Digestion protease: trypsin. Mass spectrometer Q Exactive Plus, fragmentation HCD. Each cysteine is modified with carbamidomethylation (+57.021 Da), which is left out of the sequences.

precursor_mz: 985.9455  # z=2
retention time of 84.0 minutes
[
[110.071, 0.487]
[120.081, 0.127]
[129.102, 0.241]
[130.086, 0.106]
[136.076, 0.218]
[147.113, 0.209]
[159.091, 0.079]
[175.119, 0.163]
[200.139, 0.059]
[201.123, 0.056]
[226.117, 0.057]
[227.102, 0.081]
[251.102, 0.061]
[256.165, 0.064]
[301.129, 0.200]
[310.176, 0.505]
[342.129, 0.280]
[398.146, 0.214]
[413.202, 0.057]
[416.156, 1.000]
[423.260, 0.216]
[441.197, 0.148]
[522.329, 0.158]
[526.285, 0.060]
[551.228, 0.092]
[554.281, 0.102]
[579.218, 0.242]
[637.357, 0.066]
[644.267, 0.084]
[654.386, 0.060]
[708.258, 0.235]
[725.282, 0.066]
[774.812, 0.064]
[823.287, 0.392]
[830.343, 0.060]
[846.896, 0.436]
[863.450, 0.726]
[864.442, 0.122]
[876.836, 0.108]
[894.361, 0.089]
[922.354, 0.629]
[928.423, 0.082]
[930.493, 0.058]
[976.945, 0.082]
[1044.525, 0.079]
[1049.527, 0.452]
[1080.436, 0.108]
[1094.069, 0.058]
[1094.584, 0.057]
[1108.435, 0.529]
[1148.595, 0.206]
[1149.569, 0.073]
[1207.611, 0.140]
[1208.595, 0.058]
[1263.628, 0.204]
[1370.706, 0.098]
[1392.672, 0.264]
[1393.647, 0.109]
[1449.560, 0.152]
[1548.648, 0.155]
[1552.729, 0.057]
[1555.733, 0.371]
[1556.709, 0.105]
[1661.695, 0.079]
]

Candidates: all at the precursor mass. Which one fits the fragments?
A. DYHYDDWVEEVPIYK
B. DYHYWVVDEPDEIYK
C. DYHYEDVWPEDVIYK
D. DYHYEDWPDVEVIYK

C, peptide DYHYEDVWPEDVIYK. Matched ions (b and y): 12 for A, 12 for B, 23 for C and 19 for D.

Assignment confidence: confident
Labelled peaks:
- immonium H, 110.071
- y1-H2O, 129.102
- y1-NH3, 130.086
- immonium Y, 136.076
- y1, 147.113
- immonium W, 159.091
- int(PE), 227.102
- a2, 251.102
- int(YH), 301.129
- y2, 310.176
- int(PED), 342.129
- b3-H2O, 398.146
- b3, 416.156
- y3, 423.260
- int(PEDV), 441.197
- y4, 522.329
- int(PEDVI), 554.281
- b4, 579.218
- y5, 637.357
- b5, 708.258
- b11++, 725.282
- b12++, 774.812
- b6, 823.287
- y13++, 846.896
- y7, 863.450
- a7, 894.361
- b7, 922.354
- y14++, 928.423
- precursor-H2O++, 976.945
- y8, 1049.527
- a8, 1080.436
- b8, 1108.435
- y9, 1148.595
- y10, 1263.628
- y11, 1392.672
- b11, 1449.560
- y12, 1555.733
- b13, 1661.695